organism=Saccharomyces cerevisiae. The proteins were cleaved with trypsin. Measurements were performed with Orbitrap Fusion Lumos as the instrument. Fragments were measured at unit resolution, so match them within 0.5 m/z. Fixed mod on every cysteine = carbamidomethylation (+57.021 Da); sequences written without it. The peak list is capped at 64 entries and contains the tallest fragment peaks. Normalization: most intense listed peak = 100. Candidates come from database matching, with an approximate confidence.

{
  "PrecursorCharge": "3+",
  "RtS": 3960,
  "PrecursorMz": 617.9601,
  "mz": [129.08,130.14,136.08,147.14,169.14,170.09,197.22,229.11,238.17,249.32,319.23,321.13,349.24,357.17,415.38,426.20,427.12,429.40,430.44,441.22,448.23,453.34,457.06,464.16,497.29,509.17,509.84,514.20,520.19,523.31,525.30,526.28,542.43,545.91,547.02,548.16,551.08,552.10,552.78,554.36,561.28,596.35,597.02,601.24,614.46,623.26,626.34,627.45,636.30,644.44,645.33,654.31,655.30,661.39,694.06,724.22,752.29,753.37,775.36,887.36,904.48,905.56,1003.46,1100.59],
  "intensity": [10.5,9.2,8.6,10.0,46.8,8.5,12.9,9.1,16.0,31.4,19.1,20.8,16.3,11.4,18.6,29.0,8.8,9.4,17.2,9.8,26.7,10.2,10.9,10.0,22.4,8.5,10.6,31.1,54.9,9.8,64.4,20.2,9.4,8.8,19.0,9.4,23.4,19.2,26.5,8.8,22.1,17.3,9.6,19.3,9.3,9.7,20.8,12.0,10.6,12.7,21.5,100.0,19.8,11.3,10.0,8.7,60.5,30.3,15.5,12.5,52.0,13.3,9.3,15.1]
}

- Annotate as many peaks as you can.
  654.31: b6-H3PO4 or b12-H3PO4++ | 525.30: b5-H3PO4 | 752.29: b6 | 904.48: y8 | 753.37: b6 iso1 | 426.20: b4-H3PO4 | 448.23: y4 | 551.08: y10++ | 526.28: b5-H3PO4 iso1 | 319.23: y3 | 596.35: b10++ | 775.36: y7 | 1100.59: y10 | 905.56: y8 iso1 | 887.36: y8-NH3 | 357.17: b3 | 661.39: y6 | 129.08: a1 or y1-H2O | 147.14: y1 | 623.26: b5 | 1003.46: y9 | 427.12: b4-H3PO4 iso1

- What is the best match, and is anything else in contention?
  RAES(+79.97)VEPVENNVETAK
Assignment confidence: 0.99